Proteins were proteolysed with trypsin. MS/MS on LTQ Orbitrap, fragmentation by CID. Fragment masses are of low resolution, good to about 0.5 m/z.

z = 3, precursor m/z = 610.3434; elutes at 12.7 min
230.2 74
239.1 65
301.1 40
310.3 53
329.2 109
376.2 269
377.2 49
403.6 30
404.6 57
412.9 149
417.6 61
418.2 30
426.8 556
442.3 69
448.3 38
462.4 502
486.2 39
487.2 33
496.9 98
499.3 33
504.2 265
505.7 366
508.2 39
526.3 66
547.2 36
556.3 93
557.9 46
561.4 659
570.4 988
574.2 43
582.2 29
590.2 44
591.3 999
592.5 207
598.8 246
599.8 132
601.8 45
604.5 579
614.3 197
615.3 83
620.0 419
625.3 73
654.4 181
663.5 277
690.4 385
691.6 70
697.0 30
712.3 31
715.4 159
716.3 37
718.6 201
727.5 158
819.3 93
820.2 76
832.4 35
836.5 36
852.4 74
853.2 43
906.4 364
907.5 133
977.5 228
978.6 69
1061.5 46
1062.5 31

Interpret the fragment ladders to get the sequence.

The precursor ion at m/z 610.3434 carries charge 3+, so its neutral mass is 1828.008 Da.

Starting from water plus a proton (19.018), the y series reads from the C-terminus:
y1 376.2: +357.2 = K(+229.16)
y2 504.2: +128.0 = Q
y3 591.3: +87.1 = S
y4 690.4: +99.1 = V
y5 819.3: +128.9 = E
y6 906.4: +87.1 = S
y7 977.5: +71.1 = A
Gap between the last y ion and the whole peptide (MH+): 851.5 = an open gap

Stepping through the b ions from the N-terminus, beginning from a proton (1.007):
b1 329.2: +328.2 = V with the terminal +229.16
b2 442.3: +113.1 = L/I
b3 499.3: +57.0 = G
b4 614.3: +115.0 = D
b5 715.4: +101.1 = T
b6 852.4: +137.0 = H

The matching peptide is (tmt)-VIGDTHASEVSQK(tmt); 1828.010 Da is its calculated mass. These steps cannot tell L from I.

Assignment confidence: 99%
Ions assigned: 591.3 [y3]; 570.4 [b9(2+)]; 561.4 [b9-18(2+)]; 604.5 [precursor-18(3+)]; 426.8 [b6(2+)]; 462.4 [b7(2+)]; 620.0 [b10(2+)]; 690.4 [y4]; 505.7 [b8(2+)]; 906.4 [y6]; 663.5 [b11(2+)]; 376.2 [y1]; 504.2 [y2]; 977.5 [y7]; 592.5 [y3+i]; 718.6 [b12-18(2+)]; 614.3 [b4]; 654.4 [b11-18(2+)]; 715.4 [b5]; 727.5 [b12(2+)]; 907.5 [y6+i]; 329.2 [b1]; 496.9 [b8-18(2+)]; 819.3 [y5]; 615.3 [b4+i]; 852.4 [b6]; 442.3 [b2]; 978.6 [y7+i]; 377.2 [y1+i]; 557.9 [y8(2+)]; 853.2 [b6+i]; 301.1 [a1]; 486.2 [y2-18]; 716.3 [b5+i]; 499.3 [b3]